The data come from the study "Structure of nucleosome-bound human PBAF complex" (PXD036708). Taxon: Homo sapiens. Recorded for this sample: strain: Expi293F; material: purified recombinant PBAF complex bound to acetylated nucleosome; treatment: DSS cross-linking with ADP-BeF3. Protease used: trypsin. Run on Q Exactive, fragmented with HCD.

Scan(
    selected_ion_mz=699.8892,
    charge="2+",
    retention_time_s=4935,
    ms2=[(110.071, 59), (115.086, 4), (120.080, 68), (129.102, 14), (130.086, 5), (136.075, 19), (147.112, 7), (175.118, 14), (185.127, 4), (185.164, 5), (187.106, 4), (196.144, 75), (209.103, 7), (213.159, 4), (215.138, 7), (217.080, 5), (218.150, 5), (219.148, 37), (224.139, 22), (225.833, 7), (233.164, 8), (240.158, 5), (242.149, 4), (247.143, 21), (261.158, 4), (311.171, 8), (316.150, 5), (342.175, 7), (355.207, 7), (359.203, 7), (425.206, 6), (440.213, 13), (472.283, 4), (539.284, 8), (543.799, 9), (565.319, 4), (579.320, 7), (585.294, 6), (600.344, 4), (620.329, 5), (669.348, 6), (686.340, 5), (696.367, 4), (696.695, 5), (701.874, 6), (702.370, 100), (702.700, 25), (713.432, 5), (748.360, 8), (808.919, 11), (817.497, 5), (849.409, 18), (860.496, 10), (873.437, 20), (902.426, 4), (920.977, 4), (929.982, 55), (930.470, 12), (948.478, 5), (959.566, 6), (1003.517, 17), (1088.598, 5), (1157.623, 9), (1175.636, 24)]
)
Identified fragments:
y1 +R: 175.12
y3 +PS: 359.20
y4 +L: 472.28
y5 +Q: 600.34
y6 +I: 713.43
y7 +F: 860.50
y8 +V: 959.57
y9 +E: 1088.60
y10 +S[Dehydrated]: 1157.62
y10++: 579.32
b2 +QL: 242.15
b3 +S[Dehydrated]: 311.17
b4 +E: 440.21
b5 +V: 539.28
b6 +F: 686.34
y3-NH3: 342.18
b2-H2O: 224.14
Imm-F: 120.08
Shortlist: {"QLS[Dehydrated]EVFIQLPSR": "80%"}